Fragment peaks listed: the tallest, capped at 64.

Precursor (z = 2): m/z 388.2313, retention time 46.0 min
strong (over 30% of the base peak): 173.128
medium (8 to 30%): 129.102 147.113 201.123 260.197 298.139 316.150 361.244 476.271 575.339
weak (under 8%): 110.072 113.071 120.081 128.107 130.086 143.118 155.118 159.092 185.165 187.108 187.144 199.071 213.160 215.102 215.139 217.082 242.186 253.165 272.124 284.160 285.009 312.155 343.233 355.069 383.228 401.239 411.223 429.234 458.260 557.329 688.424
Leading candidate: SLVDTLK 95%
PTMs: none | Elemental formula: C34H62N8O12 | Precursor error: -0.9 ppm | Explained intensity: 89% | Backbone bonds with an ion: 6 of 6 | Residues the ladder does not order: none
Identified fragments: y1-H2O = 129.10 | y1-NH3 = 130.09 | y1 = 147.11 | a2 = 173.13 | int. LV-CO = 185.17 | int. VD-CO = 187.11 | int. TL-CO = 187.14 | int. DT-H2O = 199.07 | b2 = 201.12 | int. LV = 213.16 | int. VD = 215.10 | int. TL = 215.14 | int. DT = 217.08 | y2-H2O = 242.19 | y2 = 260.20 | int. VDT-H2O = 298.14 | int. VDT = 316.15 | y3-H2O = 343.23 | y3 = 361.24 | int. LVDT = 429.23 | y4-H2O = 458.26 | y4 = 476.27 | y5-H2O = 557.33 | y5 = 575.34 | y6 = 688.42

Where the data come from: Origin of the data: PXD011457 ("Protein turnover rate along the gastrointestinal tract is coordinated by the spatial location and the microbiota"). Sample organism: Mus musculus. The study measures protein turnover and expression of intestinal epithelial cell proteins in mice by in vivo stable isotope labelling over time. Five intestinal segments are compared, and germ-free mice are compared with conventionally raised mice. Sample conditions: fraction: SAX fraction pH 11. The proteins had been digested by trypsin. The fragmentation method was HCD.